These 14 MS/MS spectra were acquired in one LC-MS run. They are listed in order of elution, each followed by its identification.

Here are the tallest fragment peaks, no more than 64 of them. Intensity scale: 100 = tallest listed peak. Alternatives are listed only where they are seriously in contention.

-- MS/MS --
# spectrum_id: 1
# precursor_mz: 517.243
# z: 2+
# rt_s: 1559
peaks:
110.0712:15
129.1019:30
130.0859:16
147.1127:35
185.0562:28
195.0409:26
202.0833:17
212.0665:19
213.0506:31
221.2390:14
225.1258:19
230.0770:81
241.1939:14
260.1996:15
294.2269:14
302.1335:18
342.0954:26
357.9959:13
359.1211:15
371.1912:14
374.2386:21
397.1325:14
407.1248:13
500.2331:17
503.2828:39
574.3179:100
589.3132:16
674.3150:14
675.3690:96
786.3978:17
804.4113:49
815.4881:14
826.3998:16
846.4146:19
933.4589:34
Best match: DNETAENIK
ID confidence: confident
Alternatives: none close
Taxon: Hypsibius exemplaris
Neutral mass: 1032.471 Da
Labelled peaks: y1 (147.1127), y2 (260.1996), y3 (374.2386), y4 (503.2828), y5 (574.3179), y6 (675.3690), y7 (804.4113), b2 (230.0770), b3 (359.1211), y1-H2O (129.1019), y1-NH3 (130.0859), y7-H2O (786.3978), b2-H2O (212.0665), b2-NH3 (213.0506), b3-NH3 (342.0954), a2 (202.0833), int. ETA (302.1335)

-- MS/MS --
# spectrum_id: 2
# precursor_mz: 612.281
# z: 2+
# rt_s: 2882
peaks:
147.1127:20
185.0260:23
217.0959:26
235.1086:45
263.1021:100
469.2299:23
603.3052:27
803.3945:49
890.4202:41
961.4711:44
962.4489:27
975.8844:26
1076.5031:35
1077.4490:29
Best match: FDASAENLDNK
ID confidence: confident
Alternatives: none close
Taxon: Hypsibius exemplaris
Neutral mass: 1222.547 Da
Labelled peaks: y1 (147.1127), y5 (603.3052), y7 (803.3945), y8 (890.4202), y9 (961.4711), y10 (1076.5031), b2 (263.1021), b10 (1077.4490), a2 (235.1086)

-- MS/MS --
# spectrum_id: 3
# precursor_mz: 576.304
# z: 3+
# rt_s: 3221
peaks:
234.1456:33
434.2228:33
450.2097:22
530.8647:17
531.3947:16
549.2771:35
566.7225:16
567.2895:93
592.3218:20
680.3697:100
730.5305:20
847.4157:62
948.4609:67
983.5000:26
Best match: THGATVIVTGENIAESK
ID confidence: fairly confident
Alternatives: none close
Taxon: Hypsibius exemplaris
Neutral mass: 1725.890 Da
Labelled peaks: y2 (234.1456), y4 (434.2228), y8 (847.4157), y9 (948.4609), b6 (567.2895), b7 (680.3697), b5-H2O (450.2097), b6-H2O (549.2771)

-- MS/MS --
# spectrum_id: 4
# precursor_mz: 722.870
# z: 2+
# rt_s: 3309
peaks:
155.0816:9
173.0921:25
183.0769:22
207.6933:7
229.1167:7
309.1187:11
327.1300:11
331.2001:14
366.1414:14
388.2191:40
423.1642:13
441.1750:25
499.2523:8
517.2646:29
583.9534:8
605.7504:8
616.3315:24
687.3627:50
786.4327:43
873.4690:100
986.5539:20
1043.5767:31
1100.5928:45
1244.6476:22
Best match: EAGSGGLSVAVEGPSK
ID confidence: confident
Alternatives: none close
Taxon: Hypsibius exemplaris
Neutral mass: 1443.725 Da
Labelled peaks: y3 (331.2001), y4 (388.2191), y5 (517.2646), y6 (616.3315), y7 (687.3627), y8 (786.4327), y9 (873.4690), y10 (986.5539), y11 (1043.5767), y12 (1100.5928), y14 (1244.6476), y5-H2O (499.2523), b2-H2O (183.0769), b4-H2O (327.1300), b6-H2O (441.1750), a2 (173.0921), int. GP (155.0816), int. VE (229.1167)

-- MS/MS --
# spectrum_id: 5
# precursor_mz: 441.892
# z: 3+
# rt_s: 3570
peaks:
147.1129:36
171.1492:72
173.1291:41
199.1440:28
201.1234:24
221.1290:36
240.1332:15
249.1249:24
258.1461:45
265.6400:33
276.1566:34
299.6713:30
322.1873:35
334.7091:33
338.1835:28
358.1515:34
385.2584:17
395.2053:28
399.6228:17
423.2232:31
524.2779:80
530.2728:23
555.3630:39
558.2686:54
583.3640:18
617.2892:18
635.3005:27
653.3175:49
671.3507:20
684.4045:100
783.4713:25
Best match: TVHGYLETFEK
ID confidence: confident
Alternatives: none close
Taxon: Hypsibius exemplaris
Neutral mass: 1322.654 Da
Labelled peaks: y1 (147.1129), y2 (276.1566), y3 (423.2232), y4 (524.2779), y5 (653.3175), b2 (201.1234), b3 (338.1835), b4 (395.2053), b5 (558.2686), b6 (671.3507), y2-H2O (258.1461), y5-H2O (635.3005), a2 (173.1291), a5 (530.2728), int. TF-CO (221.1290), int. TF (249.1249), int. HGY (358.1515)

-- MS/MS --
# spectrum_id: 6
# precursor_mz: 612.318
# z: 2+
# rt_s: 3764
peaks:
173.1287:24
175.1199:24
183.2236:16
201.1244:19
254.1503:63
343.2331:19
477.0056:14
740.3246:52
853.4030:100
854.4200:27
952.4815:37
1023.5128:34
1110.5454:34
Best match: ISAVIEYSADR
ID confidence: confident
Alternatives: none close
Taxon: Hypsibius exemplaris
Neutral mass: 1222.621 Da
Labelled peaks: y1 (175.1199), y6 (740.3246), y7 (853.4030), y8 (952.4815), y9 (1023.5128), y10 (1110.5454), b2 (201.1244), b3-H2O (254.1503), a2 (173.1287)

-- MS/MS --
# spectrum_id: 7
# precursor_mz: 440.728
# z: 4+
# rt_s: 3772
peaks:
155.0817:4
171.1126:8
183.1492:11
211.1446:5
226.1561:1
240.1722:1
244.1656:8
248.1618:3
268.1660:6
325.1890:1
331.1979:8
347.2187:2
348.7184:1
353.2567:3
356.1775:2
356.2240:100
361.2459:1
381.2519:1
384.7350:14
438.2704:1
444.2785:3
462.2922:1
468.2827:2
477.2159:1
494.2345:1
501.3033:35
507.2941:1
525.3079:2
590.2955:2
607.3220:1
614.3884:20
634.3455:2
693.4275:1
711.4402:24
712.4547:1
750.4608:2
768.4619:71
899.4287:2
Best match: QIHDIYEVQGDTLTK
ID confidence: fairly confident
Alternatives: none close
Taxon: Hypsibius exemplaris
Neutral mass: 1758.883 Da
Labelled peaks: y2 (248.1618), y3 (361.2459), y4 (462.2922), y6 (634.3455), b4 (494.2345), b5 (607.3220), b7 (899.4287), y4-H2O (444.2785), b4-NH3 (477.2159), b5-NH3 (590.2955)

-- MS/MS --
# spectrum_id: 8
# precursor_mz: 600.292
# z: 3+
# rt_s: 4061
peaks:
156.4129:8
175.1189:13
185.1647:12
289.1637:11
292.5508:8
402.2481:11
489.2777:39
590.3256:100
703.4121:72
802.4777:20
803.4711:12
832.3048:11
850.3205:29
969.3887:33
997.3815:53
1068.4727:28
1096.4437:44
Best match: SSDRDDSSFVITSINR
ID confidence: confident
Alternatives: none close
Taxon: Hypsibius exemplaris
Neutral mass: 1797.854 Da
Labelled peaks: y1 (175.1189), y2 (289.1637), y3 (402.2481), y4 (489.2777), y5 (590.3256), y6 (703.4121), y7 (802.4777), b8 (850.3205), b9 (997.3815), b10 (1096.4437), b8-H2O (832.3048), a9 (969.3887)

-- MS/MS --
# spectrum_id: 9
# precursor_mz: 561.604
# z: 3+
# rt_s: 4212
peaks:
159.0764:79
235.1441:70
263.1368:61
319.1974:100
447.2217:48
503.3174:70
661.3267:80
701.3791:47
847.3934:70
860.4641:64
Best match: SPVYVDADADM[+15.9949]ALTAK
ID confidence: fairly confident
Alternatives: none close
Taxon: Hypsibius exemplaris
Neutral mass: 1681.790 Da
Labelled peaks: y3 (319.1974), y5 (503.3174), b4 (447.2217), b6 (661.3267), b8 (847.3934), y7-CH4SO (701.3791), int. VY-CO (235.1441), int. VY (263.1368)

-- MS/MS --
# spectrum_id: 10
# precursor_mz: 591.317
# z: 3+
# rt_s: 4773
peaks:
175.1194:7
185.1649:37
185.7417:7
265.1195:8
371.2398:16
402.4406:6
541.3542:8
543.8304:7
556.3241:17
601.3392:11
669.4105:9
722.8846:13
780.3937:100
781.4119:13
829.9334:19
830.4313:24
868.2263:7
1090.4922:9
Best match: LVDQDDRFEIAVPVR
ID confidence: confident
Alternatives: none close
Taxon: Hypsibius exemplaris
Neutral mass: 1770.929 Da
Labelled peaks: y1 (175.1194), y3 (371.2398), y5 (541.3542), y9(2+) (543.8304), y10(2+) (601.3392), y12(2+) (722.8846), y13(2+) (780.3937), y14(2+) (829.9334), a2 (185.1649), y14(2+) 13C (830.4313)

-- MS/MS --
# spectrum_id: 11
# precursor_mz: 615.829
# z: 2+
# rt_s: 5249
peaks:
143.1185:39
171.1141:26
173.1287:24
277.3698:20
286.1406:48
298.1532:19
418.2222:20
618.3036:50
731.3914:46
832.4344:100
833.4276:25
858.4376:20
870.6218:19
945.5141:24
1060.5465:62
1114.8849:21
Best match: VADITLAEWGR
ID confidence: confident
Alternatives: none close
Taxon: Hypsibius exemplaris
Neutral mass: 1229.643 Da
Labelled peaks: y3 (418.2222), y5 (618.3036), y6 (731.3914), y7 (832.4344), y8 (945.5141), y9 (1060.5465), b2 (171.1141), b3 (286.1406), a2 (143.1185)

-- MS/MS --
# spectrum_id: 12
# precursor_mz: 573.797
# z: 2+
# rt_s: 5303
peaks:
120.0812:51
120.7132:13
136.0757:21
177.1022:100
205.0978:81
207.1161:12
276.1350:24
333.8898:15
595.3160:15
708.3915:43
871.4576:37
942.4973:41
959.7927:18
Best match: GFAYIEFATK
ID confidence: fairly confident
Alternatives: none close
Taxon: Hypsibius exemplaris
Neutral mass: 1145.579 Da
Labelled peaks: y5 (595.3160), y6 (708.3915), y7 (871.4576), y8 (942.4973), b2 (205.0978), b3 (276.1350), a2 (177.1022), F immonium (120.0812), Y immonium (136.0757)

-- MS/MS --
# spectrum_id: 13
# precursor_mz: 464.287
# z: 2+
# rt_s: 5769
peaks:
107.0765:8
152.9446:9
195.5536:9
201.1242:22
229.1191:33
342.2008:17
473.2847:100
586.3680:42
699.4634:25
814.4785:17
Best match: LDLLGLAGR
ID confidence: confident
Alternatives: none close
Taxon: Hypsibius exemplaris
Neutral mass: 926.559 Da
Labelled peaks: y5 (473.2847), y6 (586.3680), y8 (814.4785), b2 (229.1191), b3 (342.2008), a2 (201.1242)

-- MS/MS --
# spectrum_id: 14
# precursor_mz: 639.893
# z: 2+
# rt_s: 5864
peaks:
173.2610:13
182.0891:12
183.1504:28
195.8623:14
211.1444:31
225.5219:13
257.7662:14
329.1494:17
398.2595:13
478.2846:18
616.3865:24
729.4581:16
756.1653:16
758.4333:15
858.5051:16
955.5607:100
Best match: LPIPEITIGVAR
ID confidence: fairly confident
Alternatives: none close
Taxon: Hypsibius exemplaris
Neutral mass: 1277.771 Da
Labelled peaks: y6 (616.3865), y7 (729.4581), y8 (858.5051), y9 (955.5607), y9(2+) (478.2846), b2 (211.1444), a2 (183.1504)

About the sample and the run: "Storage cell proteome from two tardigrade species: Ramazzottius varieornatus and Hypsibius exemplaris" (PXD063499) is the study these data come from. The study's record names Ramazzottius varieornatus and Hypsibius exemplaris. Storage cells from 100 starved adults per replicate isolated in HBSS, filtered (35 µm), processed with iST kit (lysis, trypsin digestion); nanoLC C18 120 min gradient, Orbitrap Exploris 480 with FAIMS (CV -45/-60), DDA HCD. Recorded for this sample: material: storage cells; treatment: starved 48 h. Peptides were produced with trypsin as the protease. Acquired on Orbitrap Exploris 480 with HCD.